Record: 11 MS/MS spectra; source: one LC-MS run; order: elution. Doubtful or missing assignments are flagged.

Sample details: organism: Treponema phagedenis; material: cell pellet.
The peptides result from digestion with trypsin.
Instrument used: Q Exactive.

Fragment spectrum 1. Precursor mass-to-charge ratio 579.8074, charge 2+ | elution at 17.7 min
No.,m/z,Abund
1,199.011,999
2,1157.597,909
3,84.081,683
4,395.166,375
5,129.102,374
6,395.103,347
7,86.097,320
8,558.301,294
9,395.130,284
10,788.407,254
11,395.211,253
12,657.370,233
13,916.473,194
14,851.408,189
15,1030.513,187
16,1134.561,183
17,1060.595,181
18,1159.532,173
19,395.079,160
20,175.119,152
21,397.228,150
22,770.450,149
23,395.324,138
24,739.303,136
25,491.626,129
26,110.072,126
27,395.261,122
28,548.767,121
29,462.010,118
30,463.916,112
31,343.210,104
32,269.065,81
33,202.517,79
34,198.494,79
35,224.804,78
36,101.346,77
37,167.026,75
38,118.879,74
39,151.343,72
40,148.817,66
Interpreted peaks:
175.12,y1
343.21,y3
558.30,y5
657.37,y6
788.41,y7
916.47,y8
1030.51,y9
84.08,Imm-K-17
Best hit: KNQMVTNPAR, near certain, 99%
Molecular formula: C47H83N17O15S; Intensity explained: 24%; Bonds covered: 7 of 9; Specificity: one end was not made by the enzyme; Order taken from the database: T6-N7, P8-A9

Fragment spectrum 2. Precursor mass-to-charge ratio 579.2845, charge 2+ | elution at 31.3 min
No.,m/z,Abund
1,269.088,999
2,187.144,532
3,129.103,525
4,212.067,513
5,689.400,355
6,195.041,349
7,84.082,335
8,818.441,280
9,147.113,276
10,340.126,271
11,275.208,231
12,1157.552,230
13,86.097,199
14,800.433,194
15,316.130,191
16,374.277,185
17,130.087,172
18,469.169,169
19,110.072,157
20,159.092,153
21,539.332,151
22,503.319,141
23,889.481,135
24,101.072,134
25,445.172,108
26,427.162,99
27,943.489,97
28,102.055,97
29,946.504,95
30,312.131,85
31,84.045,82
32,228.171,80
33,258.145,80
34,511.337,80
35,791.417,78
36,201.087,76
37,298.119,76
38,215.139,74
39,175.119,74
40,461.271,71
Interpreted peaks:
147.11,y1
275.21,y2
374.28,y3
503.32,y4
689.40,y5
818.44,y6
889.48,y7
946.50,y8
212.07,b2
269.09,b3
340.13,b4
469.17,b5
129.10,y1-18
130.09,y1-17
800.43,y6-18
195.04,b2-17
312.13,a4
201.09,int AE
228.17,int VK
298.12,int EW-18
316.13,int EW
427.16,int EWE-18
445.17,int EWE
84.05,Imm-E-18
84.08,Imm-K-17
102.06,Imm-E
159.09,Imm-W
Best hit: N[Ammonia-loss]NGAEWEVKK, long shot, 35%; or NN[Ammonia-loss]GAEWEVKK, long shot, 35%; or something unlisted, long shot, 30%
The fragments leave the site open.

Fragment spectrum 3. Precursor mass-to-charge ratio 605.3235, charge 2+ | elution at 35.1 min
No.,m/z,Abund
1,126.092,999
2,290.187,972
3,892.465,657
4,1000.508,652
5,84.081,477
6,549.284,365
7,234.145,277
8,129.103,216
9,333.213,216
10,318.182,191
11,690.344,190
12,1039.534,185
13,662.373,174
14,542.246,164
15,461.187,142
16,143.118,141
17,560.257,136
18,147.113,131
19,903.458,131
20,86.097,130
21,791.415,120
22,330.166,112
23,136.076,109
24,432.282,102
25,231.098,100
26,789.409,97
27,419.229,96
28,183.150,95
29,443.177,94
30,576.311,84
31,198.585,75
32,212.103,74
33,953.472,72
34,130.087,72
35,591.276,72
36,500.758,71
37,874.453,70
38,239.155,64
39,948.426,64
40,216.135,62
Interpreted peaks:
147.11,y1
234.15,y2
333.21,y3
432.28,y4
662.37,y6
791.42,y7
892.47,y8
1039.53,y9
318.18,b2
419.23,b3
129.10,y1-18
130.09,y1-17
216.14,y2-18
874.45,y8-18
143.12,a1
290.19,a2
231.10,int TE
330.17,int TEV
461.19,int TETE
84.08,Imm-K-17
126.09,Imm-K(ac)-17
Best hit: K[Acetyl]FTETEVVSK, very likely, 90%
Molecular formula: C54H88N12O19; Intensity explained: 67%; Bonds covered: 8 of 9; Order taken from the database: T5-E6

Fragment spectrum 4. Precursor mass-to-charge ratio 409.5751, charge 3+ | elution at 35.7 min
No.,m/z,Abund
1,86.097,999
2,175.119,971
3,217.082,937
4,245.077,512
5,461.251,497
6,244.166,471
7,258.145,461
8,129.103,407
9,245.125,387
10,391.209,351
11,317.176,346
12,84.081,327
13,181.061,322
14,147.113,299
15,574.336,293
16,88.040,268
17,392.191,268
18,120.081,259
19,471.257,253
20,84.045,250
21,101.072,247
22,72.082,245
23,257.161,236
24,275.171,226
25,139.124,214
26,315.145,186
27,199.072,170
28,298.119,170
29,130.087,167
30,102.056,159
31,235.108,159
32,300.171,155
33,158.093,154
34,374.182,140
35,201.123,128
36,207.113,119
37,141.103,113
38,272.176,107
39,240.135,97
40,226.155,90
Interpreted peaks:
147.11,y1
244.17,y2
471.26,b4
129.10,y1-18
130.09,y1-17
226.16,y2-18
72.08,Imm-V
84.05,Imm-Q-17
84.08,Imm-K-17
86.10,Imm-L/I
101.07,Imm-Q
Best hit: KN[Deamidated]NIAQVTIPK, toss-up, 40%; or KNN[Deamidated]IAQVTIPK, long shot, 25%; or something unlisted, long shot, 35%
The fragments leave the site open.

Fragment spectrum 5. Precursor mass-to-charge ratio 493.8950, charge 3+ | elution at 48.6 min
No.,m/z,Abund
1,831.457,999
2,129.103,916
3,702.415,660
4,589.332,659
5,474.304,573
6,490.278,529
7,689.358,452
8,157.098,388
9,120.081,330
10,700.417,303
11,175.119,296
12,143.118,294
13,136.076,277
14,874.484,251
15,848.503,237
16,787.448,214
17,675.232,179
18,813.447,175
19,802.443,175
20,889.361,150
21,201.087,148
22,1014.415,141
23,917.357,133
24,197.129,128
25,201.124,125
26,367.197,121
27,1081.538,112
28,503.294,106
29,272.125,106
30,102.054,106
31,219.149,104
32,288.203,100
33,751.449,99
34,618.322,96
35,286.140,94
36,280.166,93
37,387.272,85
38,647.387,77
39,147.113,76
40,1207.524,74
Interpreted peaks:
147.11,y1
367.20,y3
917.36,b8
1014.42,b9
129.10,y1-18
889.36,a8
102.05,Imm-E
136.08,Imm-Y
Best hit: GSTYVELEPVYGK with a calcium ion in place of two protons (+37.947 Da); the site is not settled, toss-up, 40%; or something unlisted, toss-up, 60%

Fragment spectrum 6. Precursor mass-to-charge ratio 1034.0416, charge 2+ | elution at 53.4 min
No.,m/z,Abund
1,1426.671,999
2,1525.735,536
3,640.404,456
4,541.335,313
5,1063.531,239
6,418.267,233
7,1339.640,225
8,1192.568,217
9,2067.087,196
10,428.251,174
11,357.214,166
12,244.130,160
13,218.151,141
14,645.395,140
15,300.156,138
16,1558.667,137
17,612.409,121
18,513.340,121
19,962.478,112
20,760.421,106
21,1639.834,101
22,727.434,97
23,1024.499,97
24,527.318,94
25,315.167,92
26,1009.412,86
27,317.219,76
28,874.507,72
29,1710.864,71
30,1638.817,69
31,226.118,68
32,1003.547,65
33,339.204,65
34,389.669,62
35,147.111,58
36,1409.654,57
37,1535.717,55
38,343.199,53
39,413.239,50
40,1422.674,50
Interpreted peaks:
147.11,y1
218.15,y2
317.22,y3
418.27,y4
645.40,y6
760.42,y7
962.48,y9
1063.53,y10
1192.57,y11
1339.64,y12
1426.67,y13
1525.74,y14
1638.82,y15
244.13,b2
357.21,b3
428.25,b4
541.34,b5
640.40,b6
727.43,b7
874.51,b8
1003.55,b9
1535.72,b14
513.34,y5-18
1409.65,y13-17
226.12,b2-18
339.20,b3-18
612.41,a6
300.16,int DIA
413.24,int DIAL
1639.83,y15 13C
Best hit: KDIALVSFETSDN[Deamidated]NITVAK with an M+1 precursor, very likely, 85%; or KDIALVSFETSDNN[Deamidated]ITVAK with an M+1 precursor, long shot, 5%
Molecular formula: C90H148N22O33; Intensity explained: 85%; Bonds covered: 16 of 18; Order taken from the database: K1-D2, S11-D12

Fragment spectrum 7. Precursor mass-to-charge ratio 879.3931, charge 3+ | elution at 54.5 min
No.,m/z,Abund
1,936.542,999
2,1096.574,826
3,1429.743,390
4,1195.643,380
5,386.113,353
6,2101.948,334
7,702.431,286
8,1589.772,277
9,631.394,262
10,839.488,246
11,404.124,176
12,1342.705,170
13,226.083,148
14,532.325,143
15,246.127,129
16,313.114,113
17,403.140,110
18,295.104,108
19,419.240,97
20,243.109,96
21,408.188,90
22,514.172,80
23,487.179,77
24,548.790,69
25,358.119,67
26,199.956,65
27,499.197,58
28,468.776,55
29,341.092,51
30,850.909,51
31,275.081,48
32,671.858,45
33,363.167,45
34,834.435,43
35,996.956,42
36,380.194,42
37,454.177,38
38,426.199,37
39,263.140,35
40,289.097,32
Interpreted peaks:
263.14,y2
419.24,y3
532.33,y4
631.39,y5
702.43,y6
839.49,y7
936.54,y8
468.78,y8^2
1096.57,y9
548.79,y9^2
1195.64,y10
1342.71,y11
671.86,y11^2
1429.74,y12
1589.77,y13
404.12,b3
850.91,y14-17^2
2101.95,y17-18
226.08,b2-18
386.11,b3-18
499.20,b4-18
243.11,int NQ
275.08,int NC[Carbamidomethyl]
289.10,int QC[Carbamidomethyl]
403.14,int QC[Carbamidomethyl]N
Best hit: ENC[Carbamidomethyl]IQC[Carbamidomethyl]NQC[Carbamidomethyl]SFVC[Carbamidomethyl]PHAVIRPF, near certain, 99%
Molecular formula: C111H170N34O33S4; Intensity explained: 85%; Bonds covered: 13 of 20; Specificity: one end was not made by the enzyme; Order taken from the database: E1-C3, I4-Q8, P20-F21

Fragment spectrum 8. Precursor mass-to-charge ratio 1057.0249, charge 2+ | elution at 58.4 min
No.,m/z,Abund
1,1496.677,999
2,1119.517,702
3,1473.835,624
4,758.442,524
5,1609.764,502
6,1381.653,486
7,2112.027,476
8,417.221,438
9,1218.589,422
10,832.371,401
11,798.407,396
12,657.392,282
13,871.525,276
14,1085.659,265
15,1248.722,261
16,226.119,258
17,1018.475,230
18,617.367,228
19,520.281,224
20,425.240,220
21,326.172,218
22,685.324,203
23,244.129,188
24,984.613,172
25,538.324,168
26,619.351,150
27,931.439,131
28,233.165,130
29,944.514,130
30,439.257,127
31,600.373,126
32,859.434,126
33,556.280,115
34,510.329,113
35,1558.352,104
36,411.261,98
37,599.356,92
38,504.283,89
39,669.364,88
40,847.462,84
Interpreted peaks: none
Best hit: unassigned

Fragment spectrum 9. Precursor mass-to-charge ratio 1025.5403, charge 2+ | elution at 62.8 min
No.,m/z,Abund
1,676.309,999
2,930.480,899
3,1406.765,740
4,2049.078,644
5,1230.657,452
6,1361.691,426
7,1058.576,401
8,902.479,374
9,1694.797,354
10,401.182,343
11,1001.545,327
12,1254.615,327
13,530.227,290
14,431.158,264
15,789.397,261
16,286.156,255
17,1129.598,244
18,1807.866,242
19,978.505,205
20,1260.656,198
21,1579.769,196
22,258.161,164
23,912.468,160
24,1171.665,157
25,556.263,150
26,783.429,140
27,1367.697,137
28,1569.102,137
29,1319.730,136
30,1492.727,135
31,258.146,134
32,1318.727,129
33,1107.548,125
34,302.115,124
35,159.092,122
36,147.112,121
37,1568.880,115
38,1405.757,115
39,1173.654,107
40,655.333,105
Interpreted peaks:
676.31,y6
789.40,y7
902.48,y8
1001.55,y9
1129.60,y10
1230.66,y11
1361.69,y12
1492.73,y13
1579.77,y14
1694.80,y15
1807.87,y16
1260.66,b11
Best hit: KIIDSMMTQVLLPGSEMR with an M+1 precursor, near certain, 99%
Molecular formula: C87H153N23O27S3; Intensity explained: 38%; Bonds covered: 11 of 17; Order taken from the database: K1-I2, P13-R18

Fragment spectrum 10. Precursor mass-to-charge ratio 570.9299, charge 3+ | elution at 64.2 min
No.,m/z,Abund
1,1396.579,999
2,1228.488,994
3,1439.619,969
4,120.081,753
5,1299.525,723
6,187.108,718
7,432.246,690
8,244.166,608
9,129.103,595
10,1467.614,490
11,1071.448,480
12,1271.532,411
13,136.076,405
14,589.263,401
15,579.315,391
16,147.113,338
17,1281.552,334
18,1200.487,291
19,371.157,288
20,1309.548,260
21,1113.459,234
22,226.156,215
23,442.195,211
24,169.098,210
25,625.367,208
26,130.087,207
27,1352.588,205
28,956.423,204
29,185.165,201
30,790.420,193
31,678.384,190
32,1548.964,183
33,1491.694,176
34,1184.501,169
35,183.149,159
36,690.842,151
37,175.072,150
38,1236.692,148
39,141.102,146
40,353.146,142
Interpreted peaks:
147.11,y1
244.17,y2
1228.49,b10
1299.53,b11
1396.58,b12
1467.61,b13
129.10,y1-18
130.09,y1-17
226.16,y2-18
1491.69,y13-17
175.07,a2
1200.49,a10
1271.53,a11
1439.62,a13
579.32,int PIEAPA
120.08,Imm-F
Best hit: DSQMEFLPIEAPAPK with a calcium ion in place of two protons (+37.947 Da); the site is not settled, toss-up, 40%; or PYASFYGETNHAEPK, long shot, 10%; or something unlisted, toss-up, 50%
The fragments do not clearly separate these candidates.

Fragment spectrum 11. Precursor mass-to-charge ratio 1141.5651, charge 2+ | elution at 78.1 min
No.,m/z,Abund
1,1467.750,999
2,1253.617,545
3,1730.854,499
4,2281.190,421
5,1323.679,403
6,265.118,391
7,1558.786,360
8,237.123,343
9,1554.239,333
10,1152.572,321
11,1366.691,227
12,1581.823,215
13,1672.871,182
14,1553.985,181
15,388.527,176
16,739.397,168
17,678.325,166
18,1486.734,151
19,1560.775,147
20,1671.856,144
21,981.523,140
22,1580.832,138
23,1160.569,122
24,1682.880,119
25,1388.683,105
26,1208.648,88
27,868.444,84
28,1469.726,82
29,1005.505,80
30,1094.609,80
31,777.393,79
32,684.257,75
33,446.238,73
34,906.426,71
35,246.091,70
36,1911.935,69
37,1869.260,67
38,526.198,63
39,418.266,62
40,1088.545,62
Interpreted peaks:
418.27,y4
739.40,y7
868.44,y8
981.52,y9
1094.61,y10
1208.65,y11
1323.68,y12
1486.73,y13
1730.85,y15
265.12,b2
1469.73,y13-17
237.12,a2
Best hit: TYISSPFYN[Deamidated]NLIESYASLAK, very likely, 85%; or TYISSPFYNN[Deamidated]LIESYASLAK, long shot, 10%
The fragments leave the site open.
Molecular formula: C106H156N22O34; Intensity explained: 31%; Bonds covered: 10 of 19; Order taken from the database: T1-Y2, I3-S5, P6-F7, S14-A16, S17-K20